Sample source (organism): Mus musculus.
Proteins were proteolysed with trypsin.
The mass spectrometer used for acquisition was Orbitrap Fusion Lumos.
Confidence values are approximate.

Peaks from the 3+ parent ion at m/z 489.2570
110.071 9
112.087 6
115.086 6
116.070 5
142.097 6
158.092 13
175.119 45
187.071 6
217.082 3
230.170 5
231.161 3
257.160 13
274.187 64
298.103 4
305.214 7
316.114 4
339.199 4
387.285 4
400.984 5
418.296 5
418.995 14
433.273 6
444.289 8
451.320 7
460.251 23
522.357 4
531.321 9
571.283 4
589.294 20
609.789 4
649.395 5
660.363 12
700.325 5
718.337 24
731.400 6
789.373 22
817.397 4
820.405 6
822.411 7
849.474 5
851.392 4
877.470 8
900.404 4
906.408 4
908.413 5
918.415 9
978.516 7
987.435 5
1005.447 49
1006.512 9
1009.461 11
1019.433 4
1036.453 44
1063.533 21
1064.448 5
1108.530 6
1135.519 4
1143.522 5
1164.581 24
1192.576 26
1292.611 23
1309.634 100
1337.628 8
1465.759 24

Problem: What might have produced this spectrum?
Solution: (+304.21)-RSEAEEGEVR
Estimated probability: 0.99

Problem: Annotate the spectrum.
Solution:
m/z 112.09: imm. R-NH3
m/z 158.09: y1-NH3
m/z 175.12: y1
m/z 187.07: int. EG
m/z 217.08: int. SE
m/z 231.16: b1++
m/z 257.16: y2-NH3
m/z 274.19: y2
m/z 298.10: int. EEG-H2O
m/z 305.21: cleaved tag
m/z 316.11: int. EEG
m/z 339.20: b3++
m/z 460.25: y4
m/z 531.32: b2-NH3
m/z 571.28: y5-H2O
m/z 589.29: y5
m/z 649.40: a3
m/z 660.36: b3-NH3
m/z 700.33: y6-H2O
m/z 718.34: y6
m/z 731.40: b4-NH3
m/z 789.37: y7
m/z 849.47: a5
m/z 877.47: b5
m/z 900.40: y8-H2O
m/z 918.42: y8
m/z 978.52: a6
m/z 987.44: y9-H2O
m/z 1005.45: y9
m/z 1006.51: b6
m/z 1063.53: b7
m/z 1164.58: a8
m/z 1192.58: b8
m/z 1465.76: p

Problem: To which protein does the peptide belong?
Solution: Band 4.1-like protein 1 (Epb41l1, Q9Z2H5), residues 465 to 474.